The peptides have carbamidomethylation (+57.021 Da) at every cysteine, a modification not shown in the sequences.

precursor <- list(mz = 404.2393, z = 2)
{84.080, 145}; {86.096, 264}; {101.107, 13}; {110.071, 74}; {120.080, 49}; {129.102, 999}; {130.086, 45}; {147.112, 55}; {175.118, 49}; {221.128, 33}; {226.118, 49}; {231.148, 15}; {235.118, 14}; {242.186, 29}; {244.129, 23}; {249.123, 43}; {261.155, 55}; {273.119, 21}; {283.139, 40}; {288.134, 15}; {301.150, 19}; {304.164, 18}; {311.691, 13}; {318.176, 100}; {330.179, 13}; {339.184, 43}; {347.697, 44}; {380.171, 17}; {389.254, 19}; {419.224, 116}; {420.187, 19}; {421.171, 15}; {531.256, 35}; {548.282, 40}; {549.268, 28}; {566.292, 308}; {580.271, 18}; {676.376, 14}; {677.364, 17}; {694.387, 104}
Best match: IKFTGNK
Posterior probability: 99%
Mods: none
Formula: C37H62N10O10
Precursor error: -1.2 ppm
Matched intensity: 87%
Bonds covered: 6 of 6
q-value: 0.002
Source protein: Large ribosomal subunit protein uL13 (rplM, A0A0H5AZI5)
Observed mass: 806.464 Da
Order not fixed by the main ion series: none
Peaks accounted for: 84.080 -> immonium K-NH3 | 86.096 -> immonium L/I | 101.107 -> immonium K | 120.080 -> immonium F | 129.102 -> y1-H2O | 130.086 -> y1-NH3 | 147.112 -> y1 | 221.128 -> int. FT-CO | 242.186 -> b2 | 244.129 -> y2-NH3 | 249.123 -> int. FT | 261.155 -> y2 | 273.119 -> int. TGN | 301.150 -> y3-NH3 | 318.176 -> y3 | 339.184 -> y6-NH3^2 | 347.697 -> y6^2 | 389.254 -> b3 | 419.224 -> y4 | 420.187 -> int. FTGN | 548.282 -> y5-H2O | 549.268 -> y5-NH3 | 566.292 -> y5 | 676.376 -> y6-H2O | 677.364 -> y6-NH3 | 694.387 -> y6

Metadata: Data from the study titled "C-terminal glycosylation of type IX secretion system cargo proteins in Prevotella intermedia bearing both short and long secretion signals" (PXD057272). Sample from Prevotella intermedia ATCC 25611 = DSM 20706. Sample details: strain: ATCC 25611; medium: brain-heart infusion and tryptic soy broth with hemin, vitamin K and cysteine; time: 24 h growth. The proteins had been digested by trypsin. Run on Orbitrap Fusion Lumos.